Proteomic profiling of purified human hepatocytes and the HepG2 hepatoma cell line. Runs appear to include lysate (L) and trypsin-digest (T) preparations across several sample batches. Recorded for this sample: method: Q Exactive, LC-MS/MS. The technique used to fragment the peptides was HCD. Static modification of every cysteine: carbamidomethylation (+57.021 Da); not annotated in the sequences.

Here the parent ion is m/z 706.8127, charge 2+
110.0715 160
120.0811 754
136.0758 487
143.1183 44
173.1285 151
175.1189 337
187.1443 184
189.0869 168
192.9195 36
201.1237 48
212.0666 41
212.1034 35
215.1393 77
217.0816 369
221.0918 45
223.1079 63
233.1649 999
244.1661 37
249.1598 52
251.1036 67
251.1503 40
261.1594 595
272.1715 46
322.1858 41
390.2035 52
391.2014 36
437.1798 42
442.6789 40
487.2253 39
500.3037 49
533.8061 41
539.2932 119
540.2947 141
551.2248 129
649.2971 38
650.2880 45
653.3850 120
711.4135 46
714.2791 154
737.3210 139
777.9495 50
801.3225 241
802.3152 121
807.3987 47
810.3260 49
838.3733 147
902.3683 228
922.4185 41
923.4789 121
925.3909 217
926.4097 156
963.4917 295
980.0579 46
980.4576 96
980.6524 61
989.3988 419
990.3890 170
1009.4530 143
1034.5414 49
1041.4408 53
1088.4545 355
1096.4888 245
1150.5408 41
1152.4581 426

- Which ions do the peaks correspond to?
  a2 at 233.1649; imm(F) at 120.0811; b2 at 261.1594; imm(Y) at 136.0758; y9 at 1152.4581; y8 at 989.3988; y1 at 175.1189; y6 at 801.3225; y7 at 902.3683; int. ST at 189.0869; y5 at 714.2791; y7-CH4SO at 838.3733; y6-CH4SO at 737.3210; y4 at 551.2248; int. YS at 251.1036; int. YS-CO at 223.1079; y5-CH4SO at 650.2880; y3 at 437.1798; y7-H2O^2 at 442.6789; y4-CH4SO at 487.2253

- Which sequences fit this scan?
  FLYSTSYNM[+15.9949]DR
ID confidence: 99%

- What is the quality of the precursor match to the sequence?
  Theoretical m/z = 706.8112, thus error = +2.1 ppm.

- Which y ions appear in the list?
  y1, y3, y4, y5, y6, y7, y8 and y9.

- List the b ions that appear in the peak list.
  b2.

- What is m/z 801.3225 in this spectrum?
  The peak at m/z 801.3225 is assigned to y6, which represents the last 6 residues (SYNMDR), charge 1+.